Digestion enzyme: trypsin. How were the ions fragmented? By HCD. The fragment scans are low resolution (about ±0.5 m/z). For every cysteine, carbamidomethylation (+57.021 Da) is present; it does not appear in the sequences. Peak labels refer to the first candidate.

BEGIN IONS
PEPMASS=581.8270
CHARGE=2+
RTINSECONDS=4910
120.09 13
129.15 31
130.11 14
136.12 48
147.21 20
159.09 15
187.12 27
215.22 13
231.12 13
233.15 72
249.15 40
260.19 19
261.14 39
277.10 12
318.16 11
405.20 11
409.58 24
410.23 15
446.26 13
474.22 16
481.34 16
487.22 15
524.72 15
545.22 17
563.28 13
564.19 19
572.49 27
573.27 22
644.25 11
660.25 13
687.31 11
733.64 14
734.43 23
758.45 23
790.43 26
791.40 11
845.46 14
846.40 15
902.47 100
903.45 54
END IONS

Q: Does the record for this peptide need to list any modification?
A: None.

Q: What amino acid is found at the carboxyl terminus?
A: Lysine (K)

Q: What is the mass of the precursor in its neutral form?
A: Computed: 1161.639 Da. Method: (m/z − 1.00728) × 2.

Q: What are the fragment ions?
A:
y1 147.21
y2 260.19
y4 487.22
y7 758.45
y8 845.46
y9 902.47
b2 261.14
b3 318.16
b4 405.20
b6 563.28
b8 790.43
y1-H2O 129.15
b5-H2O 474.22
b6-H2O 545.22
a2 233.15
Imm-Y 136.12
b8 isotope 791.40

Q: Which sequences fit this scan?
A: PYGSSAINILK (very high, 99%)